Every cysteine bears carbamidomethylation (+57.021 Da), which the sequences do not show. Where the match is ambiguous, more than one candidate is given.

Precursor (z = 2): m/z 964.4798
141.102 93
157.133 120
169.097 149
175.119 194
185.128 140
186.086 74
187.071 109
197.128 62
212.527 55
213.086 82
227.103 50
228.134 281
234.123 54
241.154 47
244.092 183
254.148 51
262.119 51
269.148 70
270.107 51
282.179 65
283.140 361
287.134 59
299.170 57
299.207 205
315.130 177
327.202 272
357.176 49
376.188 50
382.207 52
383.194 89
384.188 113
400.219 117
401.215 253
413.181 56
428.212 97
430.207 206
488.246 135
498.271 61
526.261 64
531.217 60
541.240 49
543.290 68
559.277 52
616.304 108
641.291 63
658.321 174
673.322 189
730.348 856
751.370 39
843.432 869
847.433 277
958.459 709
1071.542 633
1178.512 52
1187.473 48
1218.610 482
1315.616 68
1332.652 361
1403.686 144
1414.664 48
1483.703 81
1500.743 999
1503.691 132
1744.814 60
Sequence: LAGGEPANFLDIGGGASPER
Confidence: almost certain, 99%
Elemental formula: C83H130N24O29 | Theoretical neutral mass: 1926.9436 Da | Explained intensity: 81% | Cleavages seen: 16 of 19 | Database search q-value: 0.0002 | Order taken from the database: L1-A2, P18-E19
Annotated peaks:
141.102  int PA-CO
157.133  a2+
169.097  int PA
175.119  y1+
185.128  b2+
186.086  int AN
187.071  int GE
227.103  int EP
228.134  int IGG
234.123  int NF-CO
244.092  int GGE
262.119  int NF
283.140  int PAN
287.134  y2-NH3+
299.170  b4+
315.130  int AGGE
376.188  int FLD
384.188  y3-NH3+
400.219  a5+
401.215  y3+
428.212  b5+
430.207  int PANF
488.246  y4+
543.290  int PANFL
559.277  y5+
616.304  y6+
658.321  y13-NH3++
673.322  y7+
730.348  y8+
843.432  y9+
958.459  y10+
1071.542  y11+
1218.610  y12+
1315.616  y13-NH3+
1332.652  y13+
1403.686  y14+
1483.703  y15-NH3+
1500.743  y15+

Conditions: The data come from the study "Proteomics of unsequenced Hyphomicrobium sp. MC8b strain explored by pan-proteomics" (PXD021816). The specimen is from Hyphomicrobium sp. MC8b. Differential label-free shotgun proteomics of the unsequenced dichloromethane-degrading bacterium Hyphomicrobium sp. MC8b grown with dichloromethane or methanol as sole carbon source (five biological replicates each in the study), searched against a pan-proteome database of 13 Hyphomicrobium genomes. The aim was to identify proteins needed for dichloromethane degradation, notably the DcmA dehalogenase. Protease for the digest: trypsin. Measurements were performed with Q Exactive HF as the instrument.